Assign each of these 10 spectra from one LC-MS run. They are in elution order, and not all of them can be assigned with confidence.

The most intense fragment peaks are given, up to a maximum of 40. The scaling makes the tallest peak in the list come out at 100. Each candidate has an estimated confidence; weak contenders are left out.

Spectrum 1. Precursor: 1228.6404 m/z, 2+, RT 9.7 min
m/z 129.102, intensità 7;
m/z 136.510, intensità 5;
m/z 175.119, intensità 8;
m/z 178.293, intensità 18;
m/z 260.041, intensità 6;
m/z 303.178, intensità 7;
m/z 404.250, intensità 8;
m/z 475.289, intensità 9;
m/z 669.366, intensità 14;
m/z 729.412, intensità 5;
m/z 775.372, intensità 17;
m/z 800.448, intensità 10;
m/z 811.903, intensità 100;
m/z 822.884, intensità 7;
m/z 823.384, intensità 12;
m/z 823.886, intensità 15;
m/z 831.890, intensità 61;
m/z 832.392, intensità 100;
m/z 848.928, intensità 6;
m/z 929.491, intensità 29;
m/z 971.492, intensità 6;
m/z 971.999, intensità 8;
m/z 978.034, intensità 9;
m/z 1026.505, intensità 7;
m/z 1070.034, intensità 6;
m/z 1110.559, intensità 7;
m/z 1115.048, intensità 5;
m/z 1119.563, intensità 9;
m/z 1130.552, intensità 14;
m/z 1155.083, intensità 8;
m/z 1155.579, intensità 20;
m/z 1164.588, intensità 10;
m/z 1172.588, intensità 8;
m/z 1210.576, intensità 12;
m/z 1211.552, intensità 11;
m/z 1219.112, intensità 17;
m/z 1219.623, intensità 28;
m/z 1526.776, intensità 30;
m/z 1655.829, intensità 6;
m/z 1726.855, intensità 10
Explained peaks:
- 129.102: y1-H2O
- 404.250: y4
- 475.289: y5
- 669.366: y7
- 729.412: b7
- 800.448: b8
- 929.491: b9
- 971.492: y19^2+
- 971.999: y19^2+ isotope
- 1026.505: b20^2+
- 1070.034: b21^2+
- 1110.559: b22-H2O^2+
- 1115.048: y22^2+
- 1119.563: b22^2+
- 1155.083: b23^2+
- 1155.579: b11
- 1172.588: y12
- 1219.623: precursor-NH3^2+
- 1526.776: y15
- 1655.829: y16
- 1726.855: y17
Peptide: LLSAESKAEPEKSSETVGHASVAK picked at isotope +1
ID confidence: firm
Could also be: none in contention
PTMs: none | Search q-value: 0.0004

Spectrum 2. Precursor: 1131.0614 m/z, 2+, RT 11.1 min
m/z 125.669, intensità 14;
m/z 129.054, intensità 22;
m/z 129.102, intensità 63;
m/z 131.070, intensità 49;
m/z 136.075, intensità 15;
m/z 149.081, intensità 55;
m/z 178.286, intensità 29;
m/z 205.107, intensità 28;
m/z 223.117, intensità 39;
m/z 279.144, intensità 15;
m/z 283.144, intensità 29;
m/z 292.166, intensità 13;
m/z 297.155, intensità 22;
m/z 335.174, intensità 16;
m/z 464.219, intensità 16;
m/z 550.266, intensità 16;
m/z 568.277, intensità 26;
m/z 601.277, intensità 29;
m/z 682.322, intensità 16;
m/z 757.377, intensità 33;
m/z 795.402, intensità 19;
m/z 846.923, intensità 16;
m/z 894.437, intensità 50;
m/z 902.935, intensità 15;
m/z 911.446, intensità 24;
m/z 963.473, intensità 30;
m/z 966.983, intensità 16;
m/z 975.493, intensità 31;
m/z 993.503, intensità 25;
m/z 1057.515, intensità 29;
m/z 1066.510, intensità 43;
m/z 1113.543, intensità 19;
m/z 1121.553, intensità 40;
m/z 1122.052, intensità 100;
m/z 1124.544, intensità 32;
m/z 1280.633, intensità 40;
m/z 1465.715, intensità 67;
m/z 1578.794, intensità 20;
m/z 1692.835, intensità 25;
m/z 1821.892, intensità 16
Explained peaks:
- 129.102: y1-H2O
- 136.075: immonium Y
- 283.144: a2
- 292.166: YK internal
- 335.174: y3
- 464.219: y4
- 550.266: b4-H2O
- 568.277: b4
- 601.277: y5
- 682.322: b5
- 757.377: y6
- 795.402: b6
- 846.923: y15^2+
- 894.437: y7
- 902.935: y16-NH3^2+
- 911.446: y16^2+
- 963.473: b16^2+
- 966.983: y17-NH3^2+
- 975.493: y17^2+
- 993.503: y8
- 1057.515: b18^2+
- 1121.553: precursor-H2O^2+
- 1122.052: precursor-NH3^2+
- 1124.544: y9
- 1280.633: y11
- 1465.715: y13
- 1578.794: y14
- 1692.835: y15
- 1821.892: y16
Peptide: FYKENLGQGVMVHRHEGMK picked at isotope +1
ID confidence: firm
Could also be: none in contention
PTMs: none | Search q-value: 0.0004

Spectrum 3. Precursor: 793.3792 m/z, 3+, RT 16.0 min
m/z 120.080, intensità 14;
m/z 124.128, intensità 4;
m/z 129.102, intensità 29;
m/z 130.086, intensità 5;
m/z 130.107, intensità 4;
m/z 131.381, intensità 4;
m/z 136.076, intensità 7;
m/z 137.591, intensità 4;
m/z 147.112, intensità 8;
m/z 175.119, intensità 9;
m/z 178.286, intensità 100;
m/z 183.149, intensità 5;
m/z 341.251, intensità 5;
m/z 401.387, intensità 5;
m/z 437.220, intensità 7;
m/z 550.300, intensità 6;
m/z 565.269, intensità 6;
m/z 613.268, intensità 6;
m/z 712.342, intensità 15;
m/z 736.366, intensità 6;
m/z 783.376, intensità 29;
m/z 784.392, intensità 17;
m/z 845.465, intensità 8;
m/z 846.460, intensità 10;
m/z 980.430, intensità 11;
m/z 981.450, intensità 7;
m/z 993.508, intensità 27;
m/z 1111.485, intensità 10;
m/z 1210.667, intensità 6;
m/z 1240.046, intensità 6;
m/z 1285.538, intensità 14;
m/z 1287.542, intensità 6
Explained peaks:
- 120.080: immonium F
- 129.102: y1-H2O
- 130.086: y1-NH3
- 147.112: y1
- 613.268: b5
- 712.342: b6
- 736.366: y6
- 783.376: b7
- 980.430: y8
- 993.508: b9
- 1111.485: y9
- 1285.538: y11
Peptide: FAQEHVAPLVSSMDENSKMEK picked at isotope +1
ID confidence: good
Could also be: none in contention
PTMs: none | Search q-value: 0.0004

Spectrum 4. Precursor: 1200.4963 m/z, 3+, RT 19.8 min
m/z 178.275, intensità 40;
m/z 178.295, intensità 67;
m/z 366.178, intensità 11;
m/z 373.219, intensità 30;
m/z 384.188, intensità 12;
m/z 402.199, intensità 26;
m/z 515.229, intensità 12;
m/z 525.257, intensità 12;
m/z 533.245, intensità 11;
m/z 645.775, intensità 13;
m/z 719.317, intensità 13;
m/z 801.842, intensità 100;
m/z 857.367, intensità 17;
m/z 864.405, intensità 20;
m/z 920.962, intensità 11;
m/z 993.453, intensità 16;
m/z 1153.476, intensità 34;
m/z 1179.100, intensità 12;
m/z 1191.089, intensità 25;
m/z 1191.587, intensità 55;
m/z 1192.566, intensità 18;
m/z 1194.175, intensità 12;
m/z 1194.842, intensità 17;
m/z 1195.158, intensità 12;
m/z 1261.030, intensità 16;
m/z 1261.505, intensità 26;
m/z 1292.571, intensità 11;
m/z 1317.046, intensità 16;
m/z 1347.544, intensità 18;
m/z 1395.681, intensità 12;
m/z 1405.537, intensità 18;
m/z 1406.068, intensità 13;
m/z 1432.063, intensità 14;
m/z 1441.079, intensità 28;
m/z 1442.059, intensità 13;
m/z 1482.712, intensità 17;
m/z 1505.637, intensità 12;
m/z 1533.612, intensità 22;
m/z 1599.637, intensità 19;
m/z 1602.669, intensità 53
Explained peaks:
- 373.219: y3
- 384.188: b5-H2O
- 402.199: b5
- 515.229: b6-H2O
- 533.245: b6
- 645.775: y10^2+
- 719.317: b7
- 801.842: y14^2+
- 857.367: y15-NH3^2+
- 864.405: y7
- 993.453: y8
- 1153.476: y9
- 1194.175: precursor-H2O^3+
- 1261.030: y21^2+
- 1347.544: y11
- 1432.063: y24-NH3^2+
- 1505.637: y13
- 1533.612: y25^2+
- 1602.669: y14
Peptide: AATSAMWAC[+57.0215]QHC[+57.0215]TFMNQPGTGHC[+57.0215]EMC[+57.0215]SLPRT picked at isotope +1
ID confidence: tentative
Could also be: AATSAMWAC[+57.0215]QHC[+57.0215]TFMN[+0.9840]QPGTGHC[+57.0215]EMC[+57.0215]SLPRT [speculative]; AATSAMWAC[+57.0215]QHC[+57.0215]TFMNQ[+0.9840]PGTGHC[+57.0215]EMC[+57.0215]SLPRT [speculative]
The extra dalton could be deamidation or an isotope peak.

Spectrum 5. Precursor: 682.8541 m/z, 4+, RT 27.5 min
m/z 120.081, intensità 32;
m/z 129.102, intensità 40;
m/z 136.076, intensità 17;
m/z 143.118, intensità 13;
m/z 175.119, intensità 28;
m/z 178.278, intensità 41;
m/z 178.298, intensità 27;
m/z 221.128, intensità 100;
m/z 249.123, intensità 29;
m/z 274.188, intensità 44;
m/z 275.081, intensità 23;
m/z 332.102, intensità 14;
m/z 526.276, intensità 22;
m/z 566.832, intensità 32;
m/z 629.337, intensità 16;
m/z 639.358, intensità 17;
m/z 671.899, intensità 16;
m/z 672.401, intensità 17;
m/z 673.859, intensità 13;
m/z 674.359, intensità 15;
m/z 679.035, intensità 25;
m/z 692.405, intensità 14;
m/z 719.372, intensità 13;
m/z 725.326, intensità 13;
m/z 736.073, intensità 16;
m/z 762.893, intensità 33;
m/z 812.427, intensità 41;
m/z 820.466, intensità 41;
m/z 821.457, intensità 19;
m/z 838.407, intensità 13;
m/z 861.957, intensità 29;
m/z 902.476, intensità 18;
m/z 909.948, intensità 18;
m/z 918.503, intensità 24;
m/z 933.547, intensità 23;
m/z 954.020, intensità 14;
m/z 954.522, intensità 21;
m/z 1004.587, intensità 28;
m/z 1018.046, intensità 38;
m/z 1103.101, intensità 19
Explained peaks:
- 120.081: immonium F
- 175.119: y1
- 221.128: a2
- 249.123: b2
- 274.188: y2
- 275.081: NC[+57.0215] internal
- 332.102: NC[+57.0215]G internal
- 526.276: y4
- 639.358: y5
- 679.035: y19^3+
- 719.372: y12^2+
- 762.893: y13^2+
- 812.427: y14^2+
- 861.957: y15^2+
- 918.503: y16^2+
- 954.020: y17^2+
- 954.522: y17^2+ isotope
- 1018.046: y19^2+
- 1103.101: y21^2+
Peptide: TFNC[+57.0215]GIGAALVVSKDQAEQVLHDVR picked at isotope +1
ID confidence: firm
Could also be: none in contention
PTMs: carbamidomethylation on C4 | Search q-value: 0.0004

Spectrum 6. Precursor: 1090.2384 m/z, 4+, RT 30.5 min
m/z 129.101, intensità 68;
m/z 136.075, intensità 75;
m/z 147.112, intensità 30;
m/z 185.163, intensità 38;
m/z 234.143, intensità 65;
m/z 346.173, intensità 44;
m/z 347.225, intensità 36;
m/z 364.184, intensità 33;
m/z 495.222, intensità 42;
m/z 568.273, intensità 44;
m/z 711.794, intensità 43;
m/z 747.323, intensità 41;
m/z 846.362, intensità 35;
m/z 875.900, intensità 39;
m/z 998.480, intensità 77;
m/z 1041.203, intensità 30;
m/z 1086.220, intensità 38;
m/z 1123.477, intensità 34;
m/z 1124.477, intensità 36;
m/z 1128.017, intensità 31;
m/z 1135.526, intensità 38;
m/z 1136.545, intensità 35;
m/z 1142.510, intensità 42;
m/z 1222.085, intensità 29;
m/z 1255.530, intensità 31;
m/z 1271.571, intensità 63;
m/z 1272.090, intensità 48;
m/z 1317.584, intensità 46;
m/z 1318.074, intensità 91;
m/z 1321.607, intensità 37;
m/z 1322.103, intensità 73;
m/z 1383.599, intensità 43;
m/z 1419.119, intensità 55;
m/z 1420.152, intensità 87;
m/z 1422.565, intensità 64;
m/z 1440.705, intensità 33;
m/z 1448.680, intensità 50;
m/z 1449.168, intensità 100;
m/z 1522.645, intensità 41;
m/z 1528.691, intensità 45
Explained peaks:
- 129.101: y1-H2O
- 136.075: immonium Y
- 147.112: y1
- 234.143: y2
- 346.173: b3-H2O
- 347.225: y3
- 364.184: b3
- 495.222: b4
- 568.273: y10^2+
- 711.794: b13^2+
- 846.362: b7
- 998.480: y9
- 1135.526: y10
- 1142.510: y20^2+
- 1255.530: y34^3+
- 1318.074: y23^2+
- 1383.599: y24^2+
- 1419.119: y25^2+
- 1422.565: b13
Peptide: VTYMVHDFEEGGGVAMGMYN[+0.9840]QDKSIEDFAHSSFQMALSK
ID confidence: tentative
Could also be: VTYMVHDFEEGGGVAMGMYNQ[+0.9840]DKSIEDFAHSSFQMALSK [speculative]
Same sequence; the site is what is uncertain.

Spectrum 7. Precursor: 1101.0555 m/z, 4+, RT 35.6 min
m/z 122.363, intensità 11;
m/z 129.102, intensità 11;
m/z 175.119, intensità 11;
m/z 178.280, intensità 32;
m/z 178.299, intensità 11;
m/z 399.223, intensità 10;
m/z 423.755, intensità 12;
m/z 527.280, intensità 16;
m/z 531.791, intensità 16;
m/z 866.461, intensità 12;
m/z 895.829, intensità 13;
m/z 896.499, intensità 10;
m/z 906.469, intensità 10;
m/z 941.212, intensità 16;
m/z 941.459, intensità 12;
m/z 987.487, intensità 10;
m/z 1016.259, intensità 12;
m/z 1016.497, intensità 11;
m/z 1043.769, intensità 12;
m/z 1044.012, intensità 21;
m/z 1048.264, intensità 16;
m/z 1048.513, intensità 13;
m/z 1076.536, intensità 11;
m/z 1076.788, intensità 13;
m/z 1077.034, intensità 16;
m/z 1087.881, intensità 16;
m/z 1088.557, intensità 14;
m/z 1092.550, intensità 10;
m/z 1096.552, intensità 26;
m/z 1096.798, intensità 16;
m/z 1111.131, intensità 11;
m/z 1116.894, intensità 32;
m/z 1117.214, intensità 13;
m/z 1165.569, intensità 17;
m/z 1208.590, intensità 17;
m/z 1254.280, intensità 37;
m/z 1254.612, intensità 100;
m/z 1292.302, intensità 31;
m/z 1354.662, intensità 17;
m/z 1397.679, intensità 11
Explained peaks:
- 175.119: y1
- 423.755: y7^2+
- 527.280: b5
- 531.791: y9^2+
- 906.469: b8
- 1096.552: precursor-NH3^4+
- 1096.798: precursor-NH3^4+ isotope
- 1165.569: y32^3+
- 1208.590: y33^3+
- 1254.280: y34^3+
- 1254.612: y34^3+ isotope
Peptide: VLQDAIHEFSGTC[+57.0215]EELRVTIANADLALAQGDTDRALSMLR picked at isotope +1
ID confidence: tentative
Could also be: VLQDAIHEFSGTC[+57.0215]EELRVTIANADLALAQ[+0.9840]GDTDRALSMLR [speculative]
The extra dalton could be deamidation or an isotope peak.

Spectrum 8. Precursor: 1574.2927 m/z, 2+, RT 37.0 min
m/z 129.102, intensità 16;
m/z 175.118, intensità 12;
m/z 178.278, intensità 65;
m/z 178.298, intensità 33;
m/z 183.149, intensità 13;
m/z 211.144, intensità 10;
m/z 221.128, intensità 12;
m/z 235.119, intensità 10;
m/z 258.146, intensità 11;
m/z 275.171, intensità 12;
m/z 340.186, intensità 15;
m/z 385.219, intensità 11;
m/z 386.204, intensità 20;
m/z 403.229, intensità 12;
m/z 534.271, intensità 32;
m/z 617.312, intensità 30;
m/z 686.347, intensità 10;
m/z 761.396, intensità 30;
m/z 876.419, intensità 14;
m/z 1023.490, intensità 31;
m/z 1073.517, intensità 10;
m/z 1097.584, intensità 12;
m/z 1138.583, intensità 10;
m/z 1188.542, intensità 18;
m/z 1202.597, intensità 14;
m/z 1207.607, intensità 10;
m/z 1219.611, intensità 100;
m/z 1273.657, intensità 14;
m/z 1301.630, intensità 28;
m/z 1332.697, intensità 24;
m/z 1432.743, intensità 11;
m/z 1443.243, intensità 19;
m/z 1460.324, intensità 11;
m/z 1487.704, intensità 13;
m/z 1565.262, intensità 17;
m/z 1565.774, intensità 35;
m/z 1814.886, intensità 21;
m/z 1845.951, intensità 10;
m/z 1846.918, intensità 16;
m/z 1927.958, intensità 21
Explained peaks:
- 129.102: y1-H2O
- 183.149: LP-CO internal
- 211.144: LP internal
- 235.119: PH internal
- 258.146: y2-NH3
- 275.171: y2
- 385.219: y3-H2O
- 386.204: y3-NH3
- 403.229: y3
- 534.271: y4
- 686.347: PVFDNL internal
- 761.396: y6
- 876.419: y7
- 1023.490: y8
- 1188.542: b11
- 1219.611: y10
- 1301.630: b12
- 1332.697: y11
- 1814.886: b17
- 1845.951: y16
- 1927.958: b18
Peptide: FDGILGMGYPHISVNNVLPVFDNLMQQK picked at isotope +1
ID confidence: good
Could also be: none in contention
PTMs: none | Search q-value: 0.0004

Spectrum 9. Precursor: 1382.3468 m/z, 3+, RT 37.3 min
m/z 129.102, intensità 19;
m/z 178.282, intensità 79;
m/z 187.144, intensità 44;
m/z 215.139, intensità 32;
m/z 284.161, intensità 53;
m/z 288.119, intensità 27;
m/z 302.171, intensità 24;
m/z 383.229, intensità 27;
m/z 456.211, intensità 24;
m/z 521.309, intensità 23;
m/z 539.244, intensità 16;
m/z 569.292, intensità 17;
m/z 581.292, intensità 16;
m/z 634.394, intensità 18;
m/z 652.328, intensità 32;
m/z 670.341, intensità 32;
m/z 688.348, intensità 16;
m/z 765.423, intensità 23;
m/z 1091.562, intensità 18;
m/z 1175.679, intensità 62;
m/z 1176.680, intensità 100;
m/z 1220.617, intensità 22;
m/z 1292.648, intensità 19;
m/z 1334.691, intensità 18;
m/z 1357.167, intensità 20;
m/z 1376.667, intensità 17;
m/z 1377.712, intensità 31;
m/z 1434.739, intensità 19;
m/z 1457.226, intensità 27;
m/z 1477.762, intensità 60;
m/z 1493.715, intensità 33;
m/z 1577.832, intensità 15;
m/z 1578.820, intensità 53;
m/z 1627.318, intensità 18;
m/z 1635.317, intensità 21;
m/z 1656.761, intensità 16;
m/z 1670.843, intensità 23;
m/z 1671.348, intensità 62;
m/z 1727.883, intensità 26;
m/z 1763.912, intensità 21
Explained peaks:
- 129.102: y1-H2O
- 1220.617: y10
- 1292.648: y22^2+
- 1493.715: y13
- 1635.317: y28-NH3^2+
- 1670.843: y29-NH3^2+
- 1671.348: y29-NH3^2+ isotope
Peptide: AIANEC[+57.0215]QANFISIKGPELLTM[+15.9949]WFGESEANVREIFDK picked at isotope +1
ID confidence: tentative
Could also be: none in contention

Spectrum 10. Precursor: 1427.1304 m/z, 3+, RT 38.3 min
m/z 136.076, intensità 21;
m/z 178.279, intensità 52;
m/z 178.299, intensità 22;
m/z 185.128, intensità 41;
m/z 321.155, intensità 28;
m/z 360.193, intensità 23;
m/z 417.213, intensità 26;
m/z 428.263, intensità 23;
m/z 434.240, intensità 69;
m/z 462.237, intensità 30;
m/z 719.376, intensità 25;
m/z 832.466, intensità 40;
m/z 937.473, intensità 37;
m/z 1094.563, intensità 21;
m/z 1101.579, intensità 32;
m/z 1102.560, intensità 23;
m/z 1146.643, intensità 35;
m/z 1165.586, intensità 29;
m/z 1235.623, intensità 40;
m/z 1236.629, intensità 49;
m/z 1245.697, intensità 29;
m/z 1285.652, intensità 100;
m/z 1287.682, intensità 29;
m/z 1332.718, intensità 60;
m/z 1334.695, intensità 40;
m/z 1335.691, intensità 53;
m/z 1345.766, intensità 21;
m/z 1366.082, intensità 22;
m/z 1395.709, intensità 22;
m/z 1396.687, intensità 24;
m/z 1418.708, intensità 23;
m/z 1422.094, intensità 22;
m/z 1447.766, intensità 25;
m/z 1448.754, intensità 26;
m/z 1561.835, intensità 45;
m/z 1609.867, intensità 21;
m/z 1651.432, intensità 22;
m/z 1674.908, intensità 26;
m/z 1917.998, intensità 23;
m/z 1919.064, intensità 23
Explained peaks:
- 136.076: immonium Y
- 185.128: b2
- 360.193: y7^2+
- 428.263: y4
- 719.376: y7
- 832.466: y8
- 1146.643: y10
- 1245.697: y11
Peptide: AIVPGIVQNSPDC[+57.0215]KIIIVTNPVDILTYVVWKISGFPVGR picked at isotope +1
ID confidence: tentative
Could also be: AIVPGIVQN[+0.9840]SPDC[+57.0215]KIIIVTNPVDILTYVVWKISGFPVGR [speculative]
The extra dalton could be deamidation or an isotope peak.

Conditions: Species: Mus musculus. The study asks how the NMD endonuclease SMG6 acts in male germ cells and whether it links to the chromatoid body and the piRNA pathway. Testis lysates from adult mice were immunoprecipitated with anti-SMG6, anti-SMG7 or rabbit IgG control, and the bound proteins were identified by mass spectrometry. The sample: material: chromatoid body from testis; genotype: Smg6 germ-cell conditional knockout (Ngn3-Cre); extract: DDX4 immunoprecipitation (chromatoid body isolation). The digestion used trypsin. The peptide ions were fragmented by HCD; the mass spectrometer was LTQ Orbitrap Elite.